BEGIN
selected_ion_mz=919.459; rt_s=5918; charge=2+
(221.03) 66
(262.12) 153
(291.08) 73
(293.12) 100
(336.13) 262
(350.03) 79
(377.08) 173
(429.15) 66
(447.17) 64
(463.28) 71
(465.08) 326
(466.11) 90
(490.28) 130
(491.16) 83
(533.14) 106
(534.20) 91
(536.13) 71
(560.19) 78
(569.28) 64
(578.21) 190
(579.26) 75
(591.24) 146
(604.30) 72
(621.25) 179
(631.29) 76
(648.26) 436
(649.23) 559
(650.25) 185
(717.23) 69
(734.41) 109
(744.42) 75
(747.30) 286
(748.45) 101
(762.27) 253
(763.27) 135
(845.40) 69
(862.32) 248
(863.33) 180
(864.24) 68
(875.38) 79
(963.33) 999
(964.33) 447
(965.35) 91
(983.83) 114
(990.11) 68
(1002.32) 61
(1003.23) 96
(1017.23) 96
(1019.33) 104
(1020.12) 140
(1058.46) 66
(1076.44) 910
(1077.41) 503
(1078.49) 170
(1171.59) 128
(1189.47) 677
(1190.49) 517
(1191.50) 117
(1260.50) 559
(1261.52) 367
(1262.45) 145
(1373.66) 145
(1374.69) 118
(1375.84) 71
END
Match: DGYELALITDVGTIDDK
Confidence: confident, 99%
Mods: none
Bond coverage: 13 of 16
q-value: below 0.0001
From protein: Basic membrane protein (HMPREF0389_01008, D6GQN3)
Taxon: Filifactor alocis
Identified fragments:
m/z 262.12: y2+
m/z 336.13: b3+
m/z 377.08: y3+
m/z 447.17: b4-H2O+
m/z 465.08: b4+
m/z 466.11: b4+ M+1
m/z 490.28: y4+
m/z 560.19: b5-H2O+
m/z 578.21: b5+
m/z 579.26: b5+ M+1
m/z 591.24: y5+
m/z 621.25: a6+
m/z 648.26: y6+
m/z 649.23: b6+
m/z 650.25: b6+ M+1
m/z 744.42: b7-H2O+
m/z 747.30: y7+
m/z 748.45: y7+ M+1
m/z 762.27: b7+
m/z 763.27: b7+ M+1
m/z 845.40: y8-NH3+
m/z 862.32: y8+
m/z 875.38: b8+
m/z 963.33: y9+
m/z 964.33: y9+ M+1
m/z 1058.46: y10-H2O+
m/z 1076.44: y10+
m/z 1077.41: y10+ M+1
m/z 1171.59: y11-H2O+
m/z 1189.47: y11+
m/z 1260.50: y12+
m/z 1261.52: y12+ M+1
m/z 1373.66: y13+
m/z 1374.69: y13+ M+1

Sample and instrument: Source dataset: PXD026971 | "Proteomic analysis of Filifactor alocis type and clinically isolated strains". The material is from Filifactor alocis. Experimental condition: material: cells; medium: fastidious anaerobe agar; time: 3 days; extract: tryptic digest (PreOmics iST). Digestion of the proteins employed trypsin. Instrument: Orbitrap Fusion, HCD. The fragment scans are low resolution (about ±0.5 m/z).